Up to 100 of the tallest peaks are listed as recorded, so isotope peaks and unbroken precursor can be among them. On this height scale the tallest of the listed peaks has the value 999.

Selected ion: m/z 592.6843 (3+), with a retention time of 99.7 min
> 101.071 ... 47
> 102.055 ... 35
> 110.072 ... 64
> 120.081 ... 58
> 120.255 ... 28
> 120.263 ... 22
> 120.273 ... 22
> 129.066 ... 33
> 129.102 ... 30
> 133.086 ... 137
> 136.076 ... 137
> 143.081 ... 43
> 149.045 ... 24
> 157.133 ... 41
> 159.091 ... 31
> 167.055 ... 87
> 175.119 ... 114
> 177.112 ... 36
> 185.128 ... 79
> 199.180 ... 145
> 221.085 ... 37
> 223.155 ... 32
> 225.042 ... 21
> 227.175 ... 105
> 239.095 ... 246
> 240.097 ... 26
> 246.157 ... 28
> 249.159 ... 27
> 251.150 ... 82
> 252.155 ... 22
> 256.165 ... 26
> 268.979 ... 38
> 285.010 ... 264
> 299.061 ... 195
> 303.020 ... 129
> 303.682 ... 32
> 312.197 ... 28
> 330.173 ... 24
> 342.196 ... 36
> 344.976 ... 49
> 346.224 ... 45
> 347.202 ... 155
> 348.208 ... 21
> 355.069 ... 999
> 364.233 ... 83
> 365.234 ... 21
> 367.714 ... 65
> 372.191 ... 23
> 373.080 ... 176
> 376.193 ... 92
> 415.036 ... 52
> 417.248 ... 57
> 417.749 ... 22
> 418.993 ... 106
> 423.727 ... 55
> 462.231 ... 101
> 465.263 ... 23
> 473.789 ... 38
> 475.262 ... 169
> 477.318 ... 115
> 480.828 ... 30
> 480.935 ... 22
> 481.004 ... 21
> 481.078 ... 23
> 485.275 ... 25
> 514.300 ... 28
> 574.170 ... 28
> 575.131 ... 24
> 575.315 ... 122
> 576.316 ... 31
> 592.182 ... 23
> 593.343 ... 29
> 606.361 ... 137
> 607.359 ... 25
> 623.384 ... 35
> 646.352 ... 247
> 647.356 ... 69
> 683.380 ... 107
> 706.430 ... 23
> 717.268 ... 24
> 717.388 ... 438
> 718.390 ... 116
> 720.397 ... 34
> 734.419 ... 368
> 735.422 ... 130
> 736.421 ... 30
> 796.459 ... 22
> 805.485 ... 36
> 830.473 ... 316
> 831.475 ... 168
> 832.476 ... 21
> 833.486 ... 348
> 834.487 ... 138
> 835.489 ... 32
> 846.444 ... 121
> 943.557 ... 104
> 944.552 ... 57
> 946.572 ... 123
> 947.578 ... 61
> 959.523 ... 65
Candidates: {"HLILEQVIIAALDTAR": "99%"}
PTMs: none; Chemical formula: C80H138N22O23; Mass error: +0.3 ppm; Bonds covered: 14 of 15; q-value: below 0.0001; Stretches of unproven order: H1-L2
Fragment ions: immonium Q = 101.071, immonium E = 102.055, immonium H = 110.072, AA internal = 143.081, IA-CO internal = 157.133, y1 = 175.119, IA internal = 185.128, LI-CO internal = 199.180, a2 = 223.155, LI internal = 227.175, y2 = 246.157, b2 = 251.150, b2 isotope = 252.155, IAA internal = 256.165, b5 2+ = 303.682, y3-NH3 = 330.173, b3-H2O = 346.224, y3 = 347.202, y3 isotope = 348.208, b3 = 364.233, b3 isotope = 365.234, b6 2+ = 367.714, b7 2+ = 417.248, b7 2+ isotope = 417.749, y4 = 462.231, b8 2+ = 473.789, b4 = 477.318, y5 = 575.315, y5 isotope = 576.316, b5 = 606.361, b5 isotope = 607.359, y6 = 646.352, y6 isotope = 647.356, y7 = 717.388, y7 isotope = 718.390, b6 = 734.419, b6 isotope = 735.422, b6 2nd isotope = 736.421, y8 = 830.473, y8 isotope = 831.475, y8 2nd isotope = 832.476, b7 = 833.486, b7 isotope = 834.487, b7 2nd isotope = 835.489, y9 = 943.557, y9 isotope = 944.552, b8 = 946.572, b8 isotope = 947.578

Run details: Sample: Drosophila melanogaster. The digestion used trypsin. The instrument in this experiment was Q Exactive; ions were fragmented by HCD.